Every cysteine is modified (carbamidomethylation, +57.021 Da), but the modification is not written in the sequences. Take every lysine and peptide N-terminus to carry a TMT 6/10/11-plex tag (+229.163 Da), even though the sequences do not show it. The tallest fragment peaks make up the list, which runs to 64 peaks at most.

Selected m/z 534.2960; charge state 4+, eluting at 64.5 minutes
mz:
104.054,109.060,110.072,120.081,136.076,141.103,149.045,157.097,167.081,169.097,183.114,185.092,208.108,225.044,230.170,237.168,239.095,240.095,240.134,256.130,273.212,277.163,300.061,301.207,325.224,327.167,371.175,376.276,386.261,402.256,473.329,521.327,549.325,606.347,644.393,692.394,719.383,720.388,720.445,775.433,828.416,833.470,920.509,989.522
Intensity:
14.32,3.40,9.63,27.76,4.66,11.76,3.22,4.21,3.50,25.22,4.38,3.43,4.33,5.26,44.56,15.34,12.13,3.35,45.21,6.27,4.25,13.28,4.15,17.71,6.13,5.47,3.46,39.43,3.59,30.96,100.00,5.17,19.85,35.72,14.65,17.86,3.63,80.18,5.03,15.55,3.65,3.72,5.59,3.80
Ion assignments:
104.054 imm. M
120.081 imm. F
141.103 int. PA-28
157.097 int. SP-28
167.081 int. SP-18
169.097 int. PA
185.092 int. SP
230.170 tag ion
237.168 y2^2+
240.134 int. PAA
256.130 int. SPA
273.212 a1
301.207 b1
327.167 int. SPAA
376.276 y1
402.256 b2
473.329 y2
521.327 a3
549.325 b3
606.347 b4
644.393 y4
692.394 a5
720.388 b5
775.433 y5
833.470 b6
920.509 b7
989.522 b8-18
Assignment: ATFGNLSSPAAIMGNPK - 99%
Calculated monoisotopic mass: 2133.1658 Da; Bond coverage: 11 of 16; Precursor neutral mass: 2133.155 Da

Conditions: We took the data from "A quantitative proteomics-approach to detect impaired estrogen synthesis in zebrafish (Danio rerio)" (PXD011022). The sample was obtained from Danio rerio. The protease used was trypsin. Tandem mass spectra were obtained on Q Exactive.